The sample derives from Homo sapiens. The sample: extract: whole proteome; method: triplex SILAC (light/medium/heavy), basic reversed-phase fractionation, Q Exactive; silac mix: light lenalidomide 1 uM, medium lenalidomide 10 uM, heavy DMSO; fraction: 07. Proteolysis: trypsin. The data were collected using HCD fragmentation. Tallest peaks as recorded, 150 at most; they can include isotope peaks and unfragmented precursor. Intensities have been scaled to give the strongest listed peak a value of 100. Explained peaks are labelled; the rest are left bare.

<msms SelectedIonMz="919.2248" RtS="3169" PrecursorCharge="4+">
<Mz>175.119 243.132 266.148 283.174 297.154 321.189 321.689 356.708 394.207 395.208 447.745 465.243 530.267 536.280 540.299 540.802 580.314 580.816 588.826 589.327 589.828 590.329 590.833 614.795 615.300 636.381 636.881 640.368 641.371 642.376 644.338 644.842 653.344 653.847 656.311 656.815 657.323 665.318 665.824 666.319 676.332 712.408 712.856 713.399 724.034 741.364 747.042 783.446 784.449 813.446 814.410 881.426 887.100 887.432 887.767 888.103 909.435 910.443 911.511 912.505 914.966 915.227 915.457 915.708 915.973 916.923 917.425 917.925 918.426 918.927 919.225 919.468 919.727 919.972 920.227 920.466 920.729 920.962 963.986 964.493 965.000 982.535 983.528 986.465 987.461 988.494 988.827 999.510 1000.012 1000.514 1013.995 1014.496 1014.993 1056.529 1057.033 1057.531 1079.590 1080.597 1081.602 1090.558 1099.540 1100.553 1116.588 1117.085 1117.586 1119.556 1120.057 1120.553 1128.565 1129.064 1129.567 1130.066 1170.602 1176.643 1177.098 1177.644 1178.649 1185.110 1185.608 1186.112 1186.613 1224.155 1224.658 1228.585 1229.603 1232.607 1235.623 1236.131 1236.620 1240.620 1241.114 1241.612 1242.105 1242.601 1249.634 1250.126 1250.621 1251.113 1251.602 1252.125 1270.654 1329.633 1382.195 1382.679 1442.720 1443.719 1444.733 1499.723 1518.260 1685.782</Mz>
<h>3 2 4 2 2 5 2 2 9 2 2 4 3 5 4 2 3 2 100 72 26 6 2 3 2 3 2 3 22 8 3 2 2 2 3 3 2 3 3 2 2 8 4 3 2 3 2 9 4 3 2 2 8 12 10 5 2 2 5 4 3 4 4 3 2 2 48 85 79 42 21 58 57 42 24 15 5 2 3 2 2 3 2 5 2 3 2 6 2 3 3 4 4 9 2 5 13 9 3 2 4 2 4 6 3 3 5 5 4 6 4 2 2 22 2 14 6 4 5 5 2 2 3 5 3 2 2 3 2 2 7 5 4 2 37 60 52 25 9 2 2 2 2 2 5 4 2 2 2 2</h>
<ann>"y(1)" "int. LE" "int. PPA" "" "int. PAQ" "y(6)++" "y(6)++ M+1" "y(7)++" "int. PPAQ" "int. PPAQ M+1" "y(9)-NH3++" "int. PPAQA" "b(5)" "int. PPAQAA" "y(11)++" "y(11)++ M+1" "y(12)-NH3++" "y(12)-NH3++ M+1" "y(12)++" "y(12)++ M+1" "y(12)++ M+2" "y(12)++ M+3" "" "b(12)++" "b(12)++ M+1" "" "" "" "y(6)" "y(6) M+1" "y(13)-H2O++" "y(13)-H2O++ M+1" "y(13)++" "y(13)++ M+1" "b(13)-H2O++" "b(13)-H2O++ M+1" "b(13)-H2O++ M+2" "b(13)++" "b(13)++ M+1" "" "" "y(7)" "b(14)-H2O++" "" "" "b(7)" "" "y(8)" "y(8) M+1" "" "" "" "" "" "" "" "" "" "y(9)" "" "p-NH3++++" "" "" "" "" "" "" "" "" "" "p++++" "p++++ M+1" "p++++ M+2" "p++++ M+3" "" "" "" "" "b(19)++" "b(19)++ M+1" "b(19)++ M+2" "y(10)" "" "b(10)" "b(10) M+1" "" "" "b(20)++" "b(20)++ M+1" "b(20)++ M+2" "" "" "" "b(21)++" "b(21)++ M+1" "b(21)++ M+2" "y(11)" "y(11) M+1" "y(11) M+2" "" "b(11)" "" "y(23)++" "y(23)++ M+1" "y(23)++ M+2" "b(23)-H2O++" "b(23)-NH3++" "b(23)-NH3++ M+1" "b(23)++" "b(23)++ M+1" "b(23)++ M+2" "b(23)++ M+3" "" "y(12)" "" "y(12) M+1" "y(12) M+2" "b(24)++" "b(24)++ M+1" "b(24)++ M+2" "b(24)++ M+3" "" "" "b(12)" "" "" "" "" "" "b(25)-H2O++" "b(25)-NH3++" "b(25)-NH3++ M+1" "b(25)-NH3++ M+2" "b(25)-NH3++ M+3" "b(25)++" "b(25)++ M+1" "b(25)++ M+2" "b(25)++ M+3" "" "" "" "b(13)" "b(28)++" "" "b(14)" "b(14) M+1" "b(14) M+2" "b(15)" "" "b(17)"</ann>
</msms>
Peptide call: ASQSRPNSSALETLGGEKLANGSLEPPAQAAPGPSKR, probability 0.99
Modified residues: none; Bond coverage: 22 of 36; Protein: Serine/threonine-protein kinase 10 (STK10, O94804); Location: 447-483; Species: Homo sapiens; Precursor neutral mass: 3672.870 Da; Order taken from the database: A1-R5, P6-N7, S8-A10, G16-E17, K18-L19, G22-S23, P32-K36